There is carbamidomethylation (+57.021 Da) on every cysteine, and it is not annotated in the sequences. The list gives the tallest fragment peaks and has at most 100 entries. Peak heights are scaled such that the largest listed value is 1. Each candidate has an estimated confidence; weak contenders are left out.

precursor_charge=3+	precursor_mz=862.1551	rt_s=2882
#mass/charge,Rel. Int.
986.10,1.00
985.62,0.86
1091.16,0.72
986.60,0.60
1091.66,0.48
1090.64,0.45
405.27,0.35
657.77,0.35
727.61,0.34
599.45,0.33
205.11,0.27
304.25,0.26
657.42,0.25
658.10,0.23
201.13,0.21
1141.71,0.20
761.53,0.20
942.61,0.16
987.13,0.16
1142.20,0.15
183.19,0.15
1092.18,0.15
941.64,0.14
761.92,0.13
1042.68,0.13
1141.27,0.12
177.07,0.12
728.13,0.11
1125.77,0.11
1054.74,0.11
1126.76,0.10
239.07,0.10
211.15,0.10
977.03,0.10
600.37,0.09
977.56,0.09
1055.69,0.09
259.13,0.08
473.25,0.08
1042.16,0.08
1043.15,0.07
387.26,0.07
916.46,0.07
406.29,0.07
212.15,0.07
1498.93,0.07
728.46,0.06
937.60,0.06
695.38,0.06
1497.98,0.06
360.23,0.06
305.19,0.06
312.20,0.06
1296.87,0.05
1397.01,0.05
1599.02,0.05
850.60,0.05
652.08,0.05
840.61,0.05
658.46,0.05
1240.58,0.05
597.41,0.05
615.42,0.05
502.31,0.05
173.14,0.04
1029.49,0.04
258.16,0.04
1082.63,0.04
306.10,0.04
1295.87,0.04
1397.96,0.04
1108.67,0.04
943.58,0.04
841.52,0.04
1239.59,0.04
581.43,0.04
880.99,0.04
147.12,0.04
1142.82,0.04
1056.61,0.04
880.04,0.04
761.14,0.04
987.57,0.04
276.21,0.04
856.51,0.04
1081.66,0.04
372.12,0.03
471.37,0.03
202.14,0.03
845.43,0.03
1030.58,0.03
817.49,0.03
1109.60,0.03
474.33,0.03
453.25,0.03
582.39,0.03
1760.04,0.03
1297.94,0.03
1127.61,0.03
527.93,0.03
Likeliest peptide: GFVTPLPNCTTTGLAITLKPLLEK
Est. probability: 0.99
Modified residues: only the fixed ones | Chemical formula: C118H198N28O34S | Precursor error: +3.4 ppm | Intensity explained: 41% | From protein: aspartate-semialdehyde dehydrogenase (Nmar_1586, A9A604)
Ion assignments: 147.12 = y1 | 177.07 = a2 | 205.11 = b2 | 258.16 = y2-H2O | 304.25 = b3 | 387.26 = b4-H2O | 405.27 = b4 | 406.29 = b4 M+1 | 471.37 = y8^2+ | 581.43 = y5-H2O | 597.41 = b6-H2O | 599.45 = y5 | 600.37 = y5 M+1 | 615.42 = b6 | 657.77 = y18^3+ | 727.61 = y6 | 761.53 = y21^3+ | 840.61 = y7 | 880.04 = y16^2+ | 941.64 = y8 | 977.03 = y18-NH3^2+ or y18-H2O^2+ | 985.62 = y18^2+ | 1054.74 = y9 | 1055.69 = y9 M+1 | 1090.64 = y20^2+ | 1125.77 = y10 | 1141.27 = y21^2+ | 1295.87 = y12 | 1397.01 = y13 | 1397.96 = y13 M+1 | 1497.98 = y14 | 1498.93 = y14 M+1 | 1599.02 = y15

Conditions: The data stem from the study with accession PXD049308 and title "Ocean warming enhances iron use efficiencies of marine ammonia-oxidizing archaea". Organism of origin: Nitrosopumilus maritimus SCM1. The study asks how growth temperature and iron availability interact to shape iron requirements and iron use efficiency in the marine ammonia-oxidizing archaeon Nitrosopumilus maritimus SCM1. Cultures were grown at 23, 27 and 32 °C under low-iron (250 nM) and high-iron (1.25 µM) conditions, and whole-cell proteomes were compared. The protease here was trypsin. Data acquired on Orbitrap Fusion. Fragment masses are of low resolution, good to about 0.5 m/z.